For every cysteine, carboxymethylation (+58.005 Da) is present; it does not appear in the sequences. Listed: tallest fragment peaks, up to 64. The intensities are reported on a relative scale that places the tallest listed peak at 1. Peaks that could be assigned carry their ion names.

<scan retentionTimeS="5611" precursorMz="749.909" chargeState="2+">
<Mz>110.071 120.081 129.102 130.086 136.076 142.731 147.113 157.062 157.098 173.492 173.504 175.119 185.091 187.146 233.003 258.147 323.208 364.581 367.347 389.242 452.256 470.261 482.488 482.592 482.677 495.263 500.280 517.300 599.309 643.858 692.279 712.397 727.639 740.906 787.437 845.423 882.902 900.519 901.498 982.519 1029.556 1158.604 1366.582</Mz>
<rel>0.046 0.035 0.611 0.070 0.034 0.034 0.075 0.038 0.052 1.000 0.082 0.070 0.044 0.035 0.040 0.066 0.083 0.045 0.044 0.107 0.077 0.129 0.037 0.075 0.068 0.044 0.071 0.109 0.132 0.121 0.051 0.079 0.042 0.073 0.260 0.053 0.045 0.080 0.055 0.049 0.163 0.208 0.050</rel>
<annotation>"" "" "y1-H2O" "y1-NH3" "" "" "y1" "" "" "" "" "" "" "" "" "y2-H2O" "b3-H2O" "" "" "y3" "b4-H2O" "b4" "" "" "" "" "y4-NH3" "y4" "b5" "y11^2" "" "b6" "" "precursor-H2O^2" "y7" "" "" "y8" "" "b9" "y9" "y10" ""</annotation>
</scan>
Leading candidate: [Formyl]-ALKEEIGNVQLEK 0.85
Elemental formula: C65H111N17O23 | Monoisotopic mass: 1497.8039 Da | Share of listed intensity explained: 55% | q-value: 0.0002 | From protein: Kinectin (KTN1, Q86UP2) | Residues: 840-852 | Precursor neutral mass: 1497.803 Da

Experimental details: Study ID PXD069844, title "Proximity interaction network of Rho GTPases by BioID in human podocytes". Derived from Homo sapiens. Experimental condition: material: immortalized podocytes, streptavidin pulldown; treatment: BioID bait Cdc42; genotype: wild type. Cleavage enzyme: trypsin. The instrument used was Orbitrap Fusion.